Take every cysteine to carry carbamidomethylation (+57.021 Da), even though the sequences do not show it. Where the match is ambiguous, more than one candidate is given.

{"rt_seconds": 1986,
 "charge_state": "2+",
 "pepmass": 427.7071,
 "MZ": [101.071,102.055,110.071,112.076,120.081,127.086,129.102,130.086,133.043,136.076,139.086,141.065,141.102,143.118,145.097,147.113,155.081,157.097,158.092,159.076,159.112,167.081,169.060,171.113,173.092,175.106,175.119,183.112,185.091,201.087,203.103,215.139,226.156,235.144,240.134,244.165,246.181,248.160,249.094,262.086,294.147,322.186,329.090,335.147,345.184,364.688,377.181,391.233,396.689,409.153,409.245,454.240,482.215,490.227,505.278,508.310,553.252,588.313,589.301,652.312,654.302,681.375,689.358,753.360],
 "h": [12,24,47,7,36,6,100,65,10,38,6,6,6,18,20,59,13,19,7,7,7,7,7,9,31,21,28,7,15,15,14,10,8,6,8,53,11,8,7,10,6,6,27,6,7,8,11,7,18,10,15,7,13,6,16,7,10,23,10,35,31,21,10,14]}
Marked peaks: 147.11 = y1; 244.17 = y2; 391.23 = y3; 505.28 = y4; 652.31 = y5; 753.36 = y6; 377.18 = y6(2+); 203.10 = b2; 129.10 = y1-H2O; 130.09 = y1-NH3; 226.16 = y2-H2O; 588.31 = y5-CH4SO; 689.36 = y6-CH4SO; 345.18 = y6-CH4SO(2+); 185.09 = b2-H2O; 175.11 = a2; 409.15 = int(M(+15.99)NF); 120.08 = immonium F
Rank 1: TTM(+15.99)NFPK
How sure: very high
Modified residues: oxidation on M3; Calculated monoisotopic mass: 853.4004 Da; Intensity explained: 45%; Backbone bonds with an ion: 6 of 6; Residues the ladder does not order: none

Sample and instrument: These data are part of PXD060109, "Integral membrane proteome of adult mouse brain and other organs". Species sampled: Mus musculus. Sample details: genotype: wild type; material: lung; extract: integral membrane fraction (carbonate-extracted); time: adult. Cleaved with trypsin.